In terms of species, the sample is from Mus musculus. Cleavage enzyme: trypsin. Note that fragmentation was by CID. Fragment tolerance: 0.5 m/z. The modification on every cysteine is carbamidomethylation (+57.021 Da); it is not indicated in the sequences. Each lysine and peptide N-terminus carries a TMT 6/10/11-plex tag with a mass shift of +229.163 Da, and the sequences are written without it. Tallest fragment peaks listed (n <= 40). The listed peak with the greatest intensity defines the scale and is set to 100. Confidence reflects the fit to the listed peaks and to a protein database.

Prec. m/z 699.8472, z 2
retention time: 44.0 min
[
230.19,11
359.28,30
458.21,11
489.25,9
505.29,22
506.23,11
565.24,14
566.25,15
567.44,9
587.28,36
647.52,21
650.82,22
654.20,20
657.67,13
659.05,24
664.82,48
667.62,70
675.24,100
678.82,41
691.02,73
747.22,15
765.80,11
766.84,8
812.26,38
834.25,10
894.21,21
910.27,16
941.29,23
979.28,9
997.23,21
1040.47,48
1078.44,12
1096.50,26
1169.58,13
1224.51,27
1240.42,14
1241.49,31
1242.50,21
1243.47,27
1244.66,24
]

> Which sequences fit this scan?
EVECYSVQR
Conf.: 99%

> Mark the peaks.
b1 at 359.28, b2 at 458.21, y4 at 489.25, b3 at 587.28, parent-H2O^2 at 691.02, b4 at 747.22, y6 at 812.26, b5 at 910.27, y7 at 941.29, b6-H2O at 979.28, b6 at 997.23, y8 at 1040.47, b7-H2O at 1078.44, b7 at 1096.50, b8 at 1224.51

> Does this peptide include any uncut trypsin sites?
No missed cleavages.

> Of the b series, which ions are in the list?
b1, b2, b3, b4, b5, b6, b7 and b8.